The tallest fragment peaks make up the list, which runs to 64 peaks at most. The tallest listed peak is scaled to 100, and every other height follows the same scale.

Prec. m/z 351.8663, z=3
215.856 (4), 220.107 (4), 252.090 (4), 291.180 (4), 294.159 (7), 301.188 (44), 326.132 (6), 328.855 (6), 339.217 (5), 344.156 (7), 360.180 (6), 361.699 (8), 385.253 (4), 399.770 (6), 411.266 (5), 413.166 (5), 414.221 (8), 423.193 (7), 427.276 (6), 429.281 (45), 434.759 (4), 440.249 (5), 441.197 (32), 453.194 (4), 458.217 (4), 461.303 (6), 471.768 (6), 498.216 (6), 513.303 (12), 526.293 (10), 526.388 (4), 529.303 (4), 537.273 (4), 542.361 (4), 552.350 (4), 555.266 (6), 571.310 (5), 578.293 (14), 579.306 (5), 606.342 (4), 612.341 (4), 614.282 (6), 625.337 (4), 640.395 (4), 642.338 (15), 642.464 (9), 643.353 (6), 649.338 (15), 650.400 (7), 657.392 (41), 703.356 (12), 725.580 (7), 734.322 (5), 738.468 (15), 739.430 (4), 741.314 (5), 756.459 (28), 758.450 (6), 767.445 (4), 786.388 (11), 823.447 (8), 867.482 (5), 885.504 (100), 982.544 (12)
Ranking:
1. APEVDIKGPK (firm)
PTMs: none | Formula: C47H80N12O15 | Precursor mass error: -9.0 ppm | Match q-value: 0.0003 | From protein: Neuroblast differentiation-associated protein AHNAK (AHNAK, Q09666) | Location: 4032-4041 | Protein's organism: Homo sapiens | Residues the ladder does not order: G8-K10
Peaks accounted for: 885.504: y8, 429.281: y4, 301.188: y3, 657.392: y6, 441.197: internal PEVD, 756.459: y7, 982.544: y9, 867.482: y8-H2O, 739.430: y7-NH3, 542.361: y5

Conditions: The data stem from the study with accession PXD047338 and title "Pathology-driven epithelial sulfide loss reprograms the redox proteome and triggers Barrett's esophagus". Organism of origin: Homo sapiens. The study examines protein persulfidation and total proteome changes in esophageal epithelium across healthy squamous, reflux-exposed (GERD) and metaplastic (Barrett's esophagus) tissue from patients. Experimental models altering hydrogen sulfide levels are also used. The protein sample was treated with trypsin for digestion. Spectra were acquired on timsTOF Pro 2.